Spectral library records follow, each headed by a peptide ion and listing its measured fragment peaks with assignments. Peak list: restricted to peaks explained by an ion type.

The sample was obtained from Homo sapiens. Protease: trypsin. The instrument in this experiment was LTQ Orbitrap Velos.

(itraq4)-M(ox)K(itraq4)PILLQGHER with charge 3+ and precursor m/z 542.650
110.071 = 39.9% imm. H
175.119 = 57.2% y1
387.743 = 57.6% b4++
498.242 = 89.9% y4
521.319 = 99.2% precursor-CH4SO+++
608.286 = 14.8% y5-H2O
609.272 = 30.0% y5-NH3
626.300 = 100.0% y5
739.378 = 82.0% y6
823.563 = 20.1% b5-CH4SO
852.468 = 38.5% y7
1062.604 = 16.5% y9
Chance of being right: 99%

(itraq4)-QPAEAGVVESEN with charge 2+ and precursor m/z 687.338
102.055 = 14.2% imm. E
133.061 = 52.2% y1
145.108 = 20.9% cleaved tag
169.097 = 6.7% int. PA
189.087 = 24.2% int. ES-CO
199.072 = 26.3% int. ES-H2O
201.124 = 6.7% int. VE-CO
217.082 = 28.5% int. ES
229.118 = 13.8% int. VE
244.093 = 26.6% y2-H2O
245.173 = 13.0% a1
273.169 = 73.0% b1
298.140 = 23.7% int. PAE
369.177 = 7.7% int. PAEA
426.199 = 14.9% int. PAEAG
441.258 = 18.2% b3
525.268 = 8.3% int. PAEAGV
570.302 = 28.6% b4
641.338 = 17.0% b5
681.332 = 4.7% b6-NH3
698.360 = 100.0% b6
769.435 = 11.1% a7
797.429 = 34.5% b7
Chance of being right: 99%

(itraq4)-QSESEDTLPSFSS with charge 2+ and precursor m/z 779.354
120.081 = 100.0% imm. F
175.071 = 13.8% y2-H2O
193.082 = 22.5% y2
273.168 = 35.0% b1
314.151 = 34.6% int. PSF-H2O
322.140 = 17.4% y3-H2O
332.161 = 14.5% int. PSF
489.241 = 43.0% b3
524.233 = 14.6% y5
558.266 = 14.1% b4-H2O
576.274 = 18.3% b4
705.319 = 24.3% b5
820.345 = 59.7% b6
903.381 = 40.3% b7-H2O
921.391 = 17.4% b7
Chance of being right: 99%